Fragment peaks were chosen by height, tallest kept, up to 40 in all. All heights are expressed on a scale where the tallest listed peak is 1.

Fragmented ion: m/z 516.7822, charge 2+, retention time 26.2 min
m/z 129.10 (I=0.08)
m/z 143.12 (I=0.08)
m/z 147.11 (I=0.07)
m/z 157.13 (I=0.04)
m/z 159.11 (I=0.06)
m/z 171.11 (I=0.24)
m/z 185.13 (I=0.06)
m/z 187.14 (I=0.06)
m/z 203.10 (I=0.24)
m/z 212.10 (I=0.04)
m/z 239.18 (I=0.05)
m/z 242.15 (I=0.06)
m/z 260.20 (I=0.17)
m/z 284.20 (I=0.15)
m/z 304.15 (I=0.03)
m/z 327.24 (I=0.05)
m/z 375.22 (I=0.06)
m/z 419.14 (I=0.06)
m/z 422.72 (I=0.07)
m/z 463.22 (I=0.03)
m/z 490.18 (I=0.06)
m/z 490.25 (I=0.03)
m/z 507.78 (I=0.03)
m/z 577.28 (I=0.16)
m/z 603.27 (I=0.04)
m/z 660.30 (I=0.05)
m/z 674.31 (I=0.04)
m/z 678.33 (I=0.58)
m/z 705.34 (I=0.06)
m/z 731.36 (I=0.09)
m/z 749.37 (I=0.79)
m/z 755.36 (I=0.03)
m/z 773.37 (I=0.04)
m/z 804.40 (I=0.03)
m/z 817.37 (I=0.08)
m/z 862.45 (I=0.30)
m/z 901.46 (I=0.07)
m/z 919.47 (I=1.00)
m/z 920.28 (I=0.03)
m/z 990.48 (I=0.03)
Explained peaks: y9 (919.47) | y7 (749.37) | y6 (678.33) | y8 (862.45) | b2 (171.11) | y2 (260.20) | y5 (577.28) | b3 (284.20) | y7-18 (731.36) | a2 (143.12) | y1-18 (129.10) | y9-18 (901.46) | y1 (147.11) | y8-18^2 (422.72) | y3 (375.22) | int(LA) (185.13) | int(TSDD) (419.14) | int(GLA) (242.15) | int(LA-28) (157.13) | b8 (773.37) | y4 (490.25) | b8-18 (755.36) | p-18^2 (507.78)
Best candidate: IGLATSDDIK (0.99)
Modifications: none; Molecular formula: C44H77N11O17; Monoisotopic mass: 1031.5499 Da; Error: -0.0 ppm; Cleavages seen: 9 of 9; Protein match: DNA-directed RNA polymerase subunit beta' (rpoC, A0A0D8FX28); Position in protein: 12-21; Observed mass: 1031.550 Da; Stretches of unproven order: none

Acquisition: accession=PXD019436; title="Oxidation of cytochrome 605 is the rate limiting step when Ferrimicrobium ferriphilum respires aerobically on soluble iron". Biological source: Ferrimicrobium acidiphilum DSM 19497. Conditions of this sample: strain: DSM 19497; material: cells. Digestion: trypsin. Peptides were fragmented with HCD and the spectra were recorded on Orbitrap Fusion.